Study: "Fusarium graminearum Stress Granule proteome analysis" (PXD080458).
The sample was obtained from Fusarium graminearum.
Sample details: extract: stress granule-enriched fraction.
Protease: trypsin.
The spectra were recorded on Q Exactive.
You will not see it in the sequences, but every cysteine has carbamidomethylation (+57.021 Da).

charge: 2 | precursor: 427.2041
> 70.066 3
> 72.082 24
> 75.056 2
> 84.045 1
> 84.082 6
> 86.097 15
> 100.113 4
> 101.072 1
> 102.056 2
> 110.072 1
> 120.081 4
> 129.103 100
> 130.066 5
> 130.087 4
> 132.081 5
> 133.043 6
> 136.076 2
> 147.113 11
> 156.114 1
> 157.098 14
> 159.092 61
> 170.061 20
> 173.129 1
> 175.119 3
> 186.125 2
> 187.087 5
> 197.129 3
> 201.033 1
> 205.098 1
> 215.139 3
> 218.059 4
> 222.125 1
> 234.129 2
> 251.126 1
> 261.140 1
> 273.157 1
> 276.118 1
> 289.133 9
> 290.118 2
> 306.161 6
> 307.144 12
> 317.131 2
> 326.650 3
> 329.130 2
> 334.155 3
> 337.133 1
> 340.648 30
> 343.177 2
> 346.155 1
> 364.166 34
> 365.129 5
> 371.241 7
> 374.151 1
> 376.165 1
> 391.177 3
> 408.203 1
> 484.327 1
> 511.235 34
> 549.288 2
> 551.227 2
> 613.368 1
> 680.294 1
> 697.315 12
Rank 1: GVWFGCK
P(correct): 0.99
Intensity explained: 77%
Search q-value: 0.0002
Order not shown by the fragments: G1-V2
Assignments:
- a2, 129.103
- W immonium, 159.092
- y3, 364.166
- y4, 511.235
- y5-17^2, 340.648
- V immonium, 72.082
- b2, 157.098
- y5, 697.315
- y2, 307.144
- y1, 147.113
- y2-18, 289.133
- int. WF-28, 306.161
- C(cam) immonium, 133.043
- K-17 immonium, 84.082
- int. FGC, 365.129
- F immonium, 120.081
- int. GC, 218.059
- y1-17, 130.087
- int. WF, 334.155
- int. WFG, 391.177
- b3, 343.177
- y2-17, 290.118
- y5-17, 680.294
- y3-18, 346.155
- int. FG, 205.098